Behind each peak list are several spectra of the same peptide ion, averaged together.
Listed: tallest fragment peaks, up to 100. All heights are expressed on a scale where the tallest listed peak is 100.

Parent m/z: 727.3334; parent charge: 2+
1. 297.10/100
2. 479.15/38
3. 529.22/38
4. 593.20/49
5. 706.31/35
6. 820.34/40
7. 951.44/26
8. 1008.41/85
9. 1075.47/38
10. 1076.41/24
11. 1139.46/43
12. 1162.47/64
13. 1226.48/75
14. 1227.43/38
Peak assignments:
m/z 479.15: y4
m/z 593.20: y5
m/z 706.31: y6
m/z 820.34: y7
m/z 951.44: y8
m/z 1008.41: y9
m/z 1139.46: y10
m/z 1226.48: y11
m/z 297.10: b3-H2O
m/z 1227.43: y11 13C
Assignment: NLSMGMNLNNM(ox)AK
Certainty: near certain, 99%
Other possibilities: nothing close
Calculated monoisotopic mass: 1452.6523 Da
Matched intensity: 76%
Cleavages seen: 8 of 12
Protein match: Proliferating cell nuclear antigen (PCNA, Q43266)
Species: Zea mays

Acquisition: The sample analysed here came from Zea mays. Precursor fragmentation: HCD. Fragment masses are of low resolution, good to about 0.5 m/z.